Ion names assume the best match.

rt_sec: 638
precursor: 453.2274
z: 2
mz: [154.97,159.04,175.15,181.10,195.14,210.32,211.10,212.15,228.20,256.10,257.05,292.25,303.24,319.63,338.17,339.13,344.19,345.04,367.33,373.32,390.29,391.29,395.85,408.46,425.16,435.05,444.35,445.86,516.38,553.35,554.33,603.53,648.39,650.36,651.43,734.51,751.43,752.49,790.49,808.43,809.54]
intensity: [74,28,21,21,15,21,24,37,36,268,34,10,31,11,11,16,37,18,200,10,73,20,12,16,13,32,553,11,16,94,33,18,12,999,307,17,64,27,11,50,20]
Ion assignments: 650.36: y5 | 444.35: p-H2O++ | 651.43: y5 M+1 | 256.10: b3 | 367.33: y6-H2O++ | 553.35: y4 | 154.97: b2 | 390.29: y3 | 751.43: y6 | 808.43: y7 | 228.20: a3 | 554.33: y4 M+1 | 303.24: y2 | 752.49: y6 M+1 | 175.15: y1 | 809.54: y7 M+1 | 391.29: y3 M+1
Best candidate: PGTPYSQR
Certainty: very high
Theoretical neutral mass: 904.4403 Da
Mass error: -0.0 ppm
Share of listed intensity explained: 86%
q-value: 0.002
From protein: Caprin family member 2 (Caprin2, A0ABK0M449)
Organism: Rattus norvegicus
Peptide ends: one end was not made by the enzyme
Residues the ladder does not order: none

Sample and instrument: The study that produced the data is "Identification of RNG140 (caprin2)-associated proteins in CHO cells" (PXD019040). The sample is from Rattus norvegicus. Conditions of this sample: strain: CHO; material: cells; genotype: stable expression of RNG140-GFP; treatment: anti-GFP immunoprecipitation; extract: immunoprecipitate, in-gel trypsin digest. The digesting enzyme was trypsin. Instrument | LTQ Orbitrap Elite. MS2 resolution: low (0.5 m/z tolerance).